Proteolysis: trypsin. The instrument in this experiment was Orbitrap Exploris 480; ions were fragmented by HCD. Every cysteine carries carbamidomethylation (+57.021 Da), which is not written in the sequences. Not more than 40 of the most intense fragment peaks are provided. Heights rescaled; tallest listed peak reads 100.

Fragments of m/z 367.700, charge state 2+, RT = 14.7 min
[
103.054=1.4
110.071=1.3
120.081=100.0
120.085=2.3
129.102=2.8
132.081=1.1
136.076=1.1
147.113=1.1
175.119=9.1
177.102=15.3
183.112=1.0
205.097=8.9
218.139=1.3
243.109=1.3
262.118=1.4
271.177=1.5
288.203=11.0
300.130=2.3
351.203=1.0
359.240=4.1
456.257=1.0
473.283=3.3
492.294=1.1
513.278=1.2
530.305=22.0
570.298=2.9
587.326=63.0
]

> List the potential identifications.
{"FGGNAIR": 0.99}

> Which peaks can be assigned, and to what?
Imm-F (120.081), y1 (175.119), a2 (177.102), b2 (205.097), internal GNA (243.109), b3 (262.118), y2-NH3 (271.177), y2 (288.203), internal GGNA (300.130), y3 (359.240), y4-NH3 (456.257), y4 (473.283), y5-NH3 (513.278), y5 (530.305), y6-NH3 (570.298), y6 (587.326)